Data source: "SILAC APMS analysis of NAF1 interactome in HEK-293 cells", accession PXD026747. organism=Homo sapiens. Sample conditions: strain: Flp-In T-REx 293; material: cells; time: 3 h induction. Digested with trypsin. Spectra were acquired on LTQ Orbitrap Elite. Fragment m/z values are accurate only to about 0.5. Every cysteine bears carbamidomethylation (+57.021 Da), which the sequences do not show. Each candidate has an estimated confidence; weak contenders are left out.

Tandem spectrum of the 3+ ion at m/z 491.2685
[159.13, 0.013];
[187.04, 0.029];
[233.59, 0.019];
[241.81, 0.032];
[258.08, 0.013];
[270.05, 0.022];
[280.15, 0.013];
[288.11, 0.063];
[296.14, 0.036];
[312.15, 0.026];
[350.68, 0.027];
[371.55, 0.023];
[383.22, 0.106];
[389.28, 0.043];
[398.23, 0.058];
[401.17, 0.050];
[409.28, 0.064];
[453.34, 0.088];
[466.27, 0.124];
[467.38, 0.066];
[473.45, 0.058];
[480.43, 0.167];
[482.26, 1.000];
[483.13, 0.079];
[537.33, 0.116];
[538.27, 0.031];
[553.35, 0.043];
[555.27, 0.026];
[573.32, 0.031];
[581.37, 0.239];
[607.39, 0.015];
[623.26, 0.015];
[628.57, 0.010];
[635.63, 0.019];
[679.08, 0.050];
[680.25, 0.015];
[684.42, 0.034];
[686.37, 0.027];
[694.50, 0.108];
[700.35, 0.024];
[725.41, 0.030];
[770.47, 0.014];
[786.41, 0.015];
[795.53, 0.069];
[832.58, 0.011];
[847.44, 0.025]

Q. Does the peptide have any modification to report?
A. Modified: yes (a SILAC label on K13).

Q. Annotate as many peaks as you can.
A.
482.26  b5
383.22  b4
483.13  b5 13C
401.17  y3
270.05  b3

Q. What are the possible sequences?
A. LGVIVSAYMHYSK(+4)
Match probability: 99%
Next best: nothing close

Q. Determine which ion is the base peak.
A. m/z 482.26 is due to b5, that is, the first 5 residues (LGVIV), charge 1+.